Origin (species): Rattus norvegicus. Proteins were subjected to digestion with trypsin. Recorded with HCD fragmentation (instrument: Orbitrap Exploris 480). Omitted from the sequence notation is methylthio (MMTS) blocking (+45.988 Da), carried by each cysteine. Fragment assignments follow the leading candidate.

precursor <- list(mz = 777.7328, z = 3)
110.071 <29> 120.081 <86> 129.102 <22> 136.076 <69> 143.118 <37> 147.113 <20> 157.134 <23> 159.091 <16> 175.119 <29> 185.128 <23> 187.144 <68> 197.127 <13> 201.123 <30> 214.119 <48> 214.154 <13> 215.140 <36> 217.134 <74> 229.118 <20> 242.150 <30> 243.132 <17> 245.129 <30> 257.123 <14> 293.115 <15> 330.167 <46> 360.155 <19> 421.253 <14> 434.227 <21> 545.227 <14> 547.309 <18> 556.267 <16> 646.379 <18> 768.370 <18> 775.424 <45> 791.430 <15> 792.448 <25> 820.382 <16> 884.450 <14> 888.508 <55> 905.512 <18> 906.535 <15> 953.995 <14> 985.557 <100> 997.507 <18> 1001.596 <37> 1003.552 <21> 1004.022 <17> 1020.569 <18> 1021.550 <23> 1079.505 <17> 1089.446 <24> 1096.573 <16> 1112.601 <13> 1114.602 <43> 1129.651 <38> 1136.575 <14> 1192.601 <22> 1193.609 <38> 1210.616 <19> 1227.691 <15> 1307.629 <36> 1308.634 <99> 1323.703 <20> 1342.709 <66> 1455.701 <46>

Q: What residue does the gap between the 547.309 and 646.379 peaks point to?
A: For a gap of 99.070, the match is valine (V), with residue mass 99.068.

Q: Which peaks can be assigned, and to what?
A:
ion	m/z
y1+	147.113
y4+	434.227
y5+	547.309
y6+	646.379
y7+	775.424
y8+	888.508
y9+	1001.596
y10+	1129.651
b2+	185.128
b5+	556.267
b9+	1089.446
y1-H2O+	129.102
y3-NH3+	330.167
a2+	157.134

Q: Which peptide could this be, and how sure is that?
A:
  ALENQCQQQIQLIEVLSAEK (confidence 99%)